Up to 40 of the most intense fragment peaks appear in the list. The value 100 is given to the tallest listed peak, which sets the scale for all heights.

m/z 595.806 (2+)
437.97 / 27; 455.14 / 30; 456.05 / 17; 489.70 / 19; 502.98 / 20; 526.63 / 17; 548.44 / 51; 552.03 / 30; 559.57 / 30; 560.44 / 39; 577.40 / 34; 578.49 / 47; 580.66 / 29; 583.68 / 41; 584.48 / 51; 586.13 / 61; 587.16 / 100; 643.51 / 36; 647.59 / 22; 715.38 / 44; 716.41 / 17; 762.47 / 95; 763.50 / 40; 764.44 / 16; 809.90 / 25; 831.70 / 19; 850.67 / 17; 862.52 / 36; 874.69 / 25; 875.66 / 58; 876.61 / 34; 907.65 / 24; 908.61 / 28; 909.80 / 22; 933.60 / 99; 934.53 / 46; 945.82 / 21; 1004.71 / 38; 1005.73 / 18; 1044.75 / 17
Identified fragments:
ion	m/z
y_4	548.44
y_5 +V	647.59
y_6 +D	762.47
y_7 +L	875.66
y_8 +E	1004.71
y_8++	502.98
b_6	643.51
b_9 +SQW	1044.75
precursor-H2O++	587.16
y_6 13C	763.50
y_7 13C	876.61
y_8 13C	1005.73
Top hit: VSELDVSQWK
Confidence: secure
Mods: none
Formula: C53H83N13O18
Calculated mass: 1189.5979 Da
Share of listed intensity explained: 37%
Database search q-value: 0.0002
Neutral mass: 1189.597 Da
Residues the ladder does not order: V1-S2, S7-W9

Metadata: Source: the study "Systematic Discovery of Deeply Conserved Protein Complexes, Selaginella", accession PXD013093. This one is from Selaginella moellendorffii. Peptides were produced with trypsin as the protease. The experiment used Orbitrap Fusion Lumos as its mass spectrometer. Fragments were measured at unit resolution, so match them within 0.5 m/z.